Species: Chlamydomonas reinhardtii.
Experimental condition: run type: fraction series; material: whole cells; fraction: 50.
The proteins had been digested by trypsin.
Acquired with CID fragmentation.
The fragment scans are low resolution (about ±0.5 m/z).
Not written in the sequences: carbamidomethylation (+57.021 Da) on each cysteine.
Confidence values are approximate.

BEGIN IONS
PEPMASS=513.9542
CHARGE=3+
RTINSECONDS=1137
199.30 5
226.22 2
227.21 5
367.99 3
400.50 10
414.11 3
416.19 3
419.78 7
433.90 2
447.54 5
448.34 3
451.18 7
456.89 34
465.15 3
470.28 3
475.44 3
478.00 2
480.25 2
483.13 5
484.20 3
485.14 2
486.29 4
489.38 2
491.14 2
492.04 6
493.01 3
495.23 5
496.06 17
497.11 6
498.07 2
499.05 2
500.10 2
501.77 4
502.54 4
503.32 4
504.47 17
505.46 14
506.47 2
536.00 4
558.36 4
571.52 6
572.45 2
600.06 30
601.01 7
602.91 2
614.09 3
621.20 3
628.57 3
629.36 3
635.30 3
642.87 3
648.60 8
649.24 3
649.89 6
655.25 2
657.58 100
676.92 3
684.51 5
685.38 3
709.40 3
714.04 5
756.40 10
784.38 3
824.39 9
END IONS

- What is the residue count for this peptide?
  It contains 15 residues.

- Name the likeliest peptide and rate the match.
  1) LIGDAAKNQATVNPK: high

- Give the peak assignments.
  b5 470.28; y5 558.36; y13-H2O++ or b13++ 648.60; y13++ 657.58

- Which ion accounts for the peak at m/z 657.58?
  Assignment for m/z 657.58: y13++, i.e. the last 13 residues (GDAAKNQATVNPK), charge 2+.

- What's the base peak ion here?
  At m/z 657.58: y13++, corresponding to the last 13 residues (GDAAKNQATVNPK), charge 2+.

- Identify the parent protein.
  Uncharacterized protein (CHLRE_02g080600v5, A0A2K3E0I1), residues 103 to 117; the same sequence is also encoded elsewhere (other genes: 1).

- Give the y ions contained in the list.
  y5 and y13.